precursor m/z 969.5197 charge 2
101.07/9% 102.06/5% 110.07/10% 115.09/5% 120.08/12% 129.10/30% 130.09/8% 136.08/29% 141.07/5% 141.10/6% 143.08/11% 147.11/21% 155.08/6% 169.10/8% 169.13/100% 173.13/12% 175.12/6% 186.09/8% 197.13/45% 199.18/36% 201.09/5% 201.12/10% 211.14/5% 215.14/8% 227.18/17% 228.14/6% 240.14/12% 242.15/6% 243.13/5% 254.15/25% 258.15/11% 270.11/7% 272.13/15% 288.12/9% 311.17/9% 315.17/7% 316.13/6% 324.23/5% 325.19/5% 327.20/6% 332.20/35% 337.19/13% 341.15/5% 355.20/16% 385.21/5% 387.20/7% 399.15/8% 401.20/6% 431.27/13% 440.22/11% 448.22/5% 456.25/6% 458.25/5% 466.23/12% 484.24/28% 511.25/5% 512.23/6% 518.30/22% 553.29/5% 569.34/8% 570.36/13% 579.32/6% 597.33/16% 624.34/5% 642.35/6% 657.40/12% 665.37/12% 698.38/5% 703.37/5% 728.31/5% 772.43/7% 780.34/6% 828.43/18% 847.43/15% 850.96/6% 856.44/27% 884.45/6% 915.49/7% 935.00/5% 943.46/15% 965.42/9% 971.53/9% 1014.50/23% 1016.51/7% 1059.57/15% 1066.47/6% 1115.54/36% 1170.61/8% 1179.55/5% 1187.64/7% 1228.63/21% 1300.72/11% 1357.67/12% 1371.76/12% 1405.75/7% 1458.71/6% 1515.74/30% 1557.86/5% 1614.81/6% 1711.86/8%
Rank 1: LIPVGTELTADYFSVGQK
Reliability: 0.99
Mods: none | Elemental formula: C89H140N20O28 | Mass error: +5.3 ppm | Cleavages seen: 15 of 17 | Protein: Large ribosomal subunit protein uL3m (CAALFM_CR00490WA, A0A1D8PRP6) | Position in protein: 160-177 | Species: Candida albicans | Order taken from the database: G16-Q17
Peak annotations: 101.07 [immonium Q], 102.06 [immonium E], 120.08 [immonium F], 129.10 [y1-H2O], 130.09 [y1-NH3], 136.08 [immonium Y], 147.11 [y1], 199.18 [a2], 227.18 [b2], 254.15 [internal PVG], 258.15 [y2-NH3], 315.17 [y3-NH3], 324.23 [b3], 332.20 [y3], 355.20 [internal PVGT], 401.20 [internal GTEL], 431.27 [y4], 484.24 [internal PVGTE], 518.30 [y5], 597.33 [internal PVGTEL], 665.37 [y6], 828.43 [y7], 847.43 [y16-H2O++], 856.44 [y16++], 943.46 [y8], 1014.50 [y9], 1115.54 [y10], 1228.63 [y11], 1357.67 [y12], 1458.71 [y13], 1515.74 [y14], 1614.81 [y15], 1711.86 [y16]

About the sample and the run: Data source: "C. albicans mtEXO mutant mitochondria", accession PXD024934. Sample from Candida albicans. Recorded for this sample: material: isolated mitochondria; extract: FASP trypsin digest. The protease here was trypsin. Instrument: LTQ Orbitrap Elite, HCD.